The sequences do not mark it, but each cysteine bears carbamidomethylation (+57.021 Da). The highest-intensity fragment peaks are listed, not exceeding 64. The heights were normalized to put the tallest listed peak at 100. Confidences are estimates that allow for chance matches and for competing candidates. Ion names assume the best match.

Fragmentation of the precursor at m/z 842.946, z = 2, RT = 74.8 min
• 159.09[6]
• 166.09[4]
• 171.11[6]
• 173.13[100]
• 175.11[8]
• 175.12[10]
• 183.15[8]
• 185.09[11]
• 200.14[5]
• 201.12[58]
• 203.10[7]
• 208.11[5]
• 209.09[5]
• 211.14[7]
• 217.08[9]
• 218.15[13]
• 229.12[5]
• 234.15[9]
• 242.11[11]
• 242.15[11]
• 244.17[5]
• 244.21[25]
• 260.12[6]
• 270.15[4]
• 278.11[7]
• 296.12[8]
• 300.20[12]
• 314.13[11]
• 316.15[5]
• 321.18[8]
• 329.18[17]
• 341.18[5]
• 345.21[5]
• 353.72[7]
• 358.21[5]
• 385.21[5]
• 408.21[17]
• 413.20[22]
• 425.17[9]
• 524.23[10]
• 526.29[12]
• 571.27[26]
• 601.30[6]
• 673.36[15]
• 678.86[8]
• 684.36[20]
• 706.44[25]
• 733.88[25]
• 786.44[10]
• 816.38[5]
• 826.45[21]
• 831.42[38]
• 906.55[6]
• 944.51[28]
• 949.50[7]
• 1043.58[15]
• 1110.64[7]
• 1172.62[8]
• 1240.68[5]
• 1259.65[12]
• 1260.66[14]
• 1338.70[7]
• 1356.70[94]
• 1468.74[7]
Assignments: 173.13 [a2], 185.09 [internal-PS], 201.12 [b2], 217.08 [internal-SE], 229.12 [internal-EV], 234.15 [y2], 242.15 [internal-LQ], 296.12 [internal-PSE-H2O], 314.13 [internal-PSE], 316.15 [internal-SEV], 321.18 [y3], 329.18 [b3], 408.21 [y4], 413.20 [internal-PSEV], 425.17 [internal-YSSS], 526.29 [internal-PSEVI], 571.27 [y5], 673.36 [internal-PSEVIF], 678.86 [y12 2+], 684.36 [y6], 733.88 [y13-H2O 2+], 831.42 [y7], 944.51 [y8], 1043.58 [y9], 1172.62 [y10], 1259.65 [y11], 1260.66 [b11-NH3], 1338.70 [y12-H2O], 1356.70 [y12]
Peptide call: SLQPSEVIFLYSSSK, confident, 99%
Mods: none
Calculated monoisotopic mass: 1683.8720 Da
Share of listed intensity explained: 68%
Bonds covered: 12 of 14
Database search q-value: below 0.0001
Protein match: Proteasome assembly chaperone 2 (EHI_040290, C4M2F8)
Protein positions: 103-117
Organism: Entamoeba histolytica
Residues whose order the peaks leave open: S1-L2, S14-K15

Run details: This one is from Entamoeba histolytica HM-1:IMSS. The study asks which proteins bind the Rho small GTPase EhRacM, a negative regulator of macropinocytosis in Entamoeba histolytica. HA-tagged EhRacM and an empty HA vector (mock) were expressed in trophozoites, crosslinked, and immunoprecipitated with anti-HA. Three independent co-IP pairs were analysed by shotgun proteomics. Digestion protease: trypsin. MS/MS acquired on Orbitrap Fusion Lumos.